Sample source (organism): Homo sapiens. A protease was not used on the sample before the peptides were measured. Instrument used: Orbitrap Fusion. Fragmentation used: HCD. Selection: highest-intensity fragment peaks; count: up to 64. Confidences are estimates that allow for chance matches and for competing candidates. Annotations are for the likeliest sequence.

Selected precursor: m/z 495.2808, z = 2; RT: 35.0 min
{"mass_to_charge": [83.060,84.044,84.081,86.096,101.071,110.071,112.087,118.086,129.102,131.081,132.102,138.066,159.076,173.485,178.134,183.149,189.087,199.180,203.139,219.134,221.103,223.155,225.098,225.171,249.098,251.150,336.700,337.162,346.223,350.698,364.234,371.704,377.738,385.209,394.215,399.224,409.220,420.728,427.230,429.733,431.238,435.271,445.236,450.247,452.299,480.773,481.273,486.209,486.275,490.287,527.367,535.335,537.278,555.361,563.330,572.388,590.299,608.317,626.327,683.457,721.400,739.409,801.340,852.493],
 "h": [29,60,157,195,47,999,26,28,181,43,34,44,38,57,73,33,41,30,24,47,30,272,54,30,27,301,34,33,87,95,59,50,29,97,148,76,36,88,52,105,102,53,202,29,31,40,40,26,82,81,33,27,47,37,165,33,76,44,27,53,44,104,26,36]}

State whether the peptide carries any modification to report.
No, none.

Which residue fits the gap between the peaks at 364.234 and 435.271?
The gap amounts to 71.037; the matching residue is alanine (A) at residue mass 71.037.

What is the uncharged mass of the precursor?
988.547 Da; that is (m/z − 1.00728) times 2.

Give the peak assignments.
Imm-Q-NH3: 84.04
Imm-L/I: 86.10
Imm-Q: 101.07
Imm-H: 110.07
internal SA-CO: 131.08
y1: 132.10
internal SA: 159.08
y2: 203.14
a2: 223.16
internal HS: 225.10
b2: 251.15
internal AQH: 337.16
b3-H2O: 346.22
b6++: 350.70
b3: 364.23
b7-H2O++: 385.21
b7++: 394.22
y4-H2O: 409.22
b8-H2O++: 420.73
y4: 427.23
b8++: 429.73
b4: 435.27
internal IAQH: 450.25
parent-H2O++: 486.28
a5: 535.34
y5-H2O: 537.28
b5: 563.33
y6-H2O: 608.32
y6: 626.33
y7-H2O: 721.40
y7: 739.41
y8: 852.49

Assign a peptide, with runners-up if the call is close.
- HLIAQHSAI: 99%